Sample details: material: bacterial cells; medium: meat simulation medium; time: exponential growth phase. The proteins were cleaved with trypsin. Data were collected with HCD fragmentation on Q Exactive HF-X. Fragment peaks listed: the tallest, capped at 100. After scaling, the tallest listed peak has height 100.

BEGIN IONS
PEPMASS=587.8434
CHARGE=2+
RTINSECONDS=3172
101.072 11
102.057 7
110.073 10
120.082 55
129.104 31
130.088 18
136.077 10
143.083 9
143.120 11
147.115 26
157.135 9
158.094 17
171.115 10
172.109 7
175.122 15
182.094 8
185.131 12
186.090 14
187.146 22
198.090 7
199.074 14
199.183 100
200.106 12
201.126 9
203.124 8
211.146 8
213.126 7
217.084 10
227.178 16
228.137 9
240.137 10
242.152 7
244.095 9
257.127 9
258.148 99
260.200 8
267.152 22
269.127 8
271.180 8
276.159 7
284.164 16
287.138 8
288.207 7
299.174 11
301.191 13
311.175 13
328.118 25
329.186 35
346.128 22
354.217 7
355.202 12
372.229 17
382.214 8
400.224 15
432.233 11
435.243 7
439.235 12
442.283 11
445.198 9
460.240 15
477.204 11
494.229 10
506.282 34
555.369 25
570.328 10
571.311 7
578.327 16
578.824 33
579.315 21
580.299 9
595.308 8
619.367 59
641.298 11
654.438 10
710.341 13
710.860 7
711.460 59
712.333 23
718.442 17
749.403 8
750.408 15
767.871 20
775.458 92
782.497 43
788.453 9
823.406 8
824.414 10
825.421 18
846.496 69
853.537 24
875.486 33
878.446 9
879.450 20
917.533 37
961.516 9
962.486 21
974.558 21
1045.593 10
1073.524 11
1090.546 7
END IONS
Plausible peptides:
- SGLAAGVLAM[+15.9949]IR [0.99]
Chemical formula: C50H91N15O15S; Bond coverage: 9 of 11; Measured neutral mass: 1173.672 Da; Order taken from the database: S1-L3
Assignments: y1-NH3 (158.094), y1 (175.122), int AAG (200.106), int AGV (228.137), b3-H2O (240.137), int GLA (242.152), b3 (258.148), y2-NH3 (271.180), y2 (288.207), int AAGV (299.174), a4 (301.191), b4-H2O (311.175), b4 (329.186), a5 (372.229), b5-H2O (382.214), b5 (400.224), y3 (435.243), b6-H2O (439.235), y4-CH4SO (442.283), y4 (506.282), y5-CH4SO (555.369), y5 (619.367), y6-CH4SO (654.438), y7-CH4SO (711.460), y6 (718.442), y7 (775.458), y8-CH4SO (782.497), y8 (846.496), y9-CH4SO (853.537), y9 (917.533)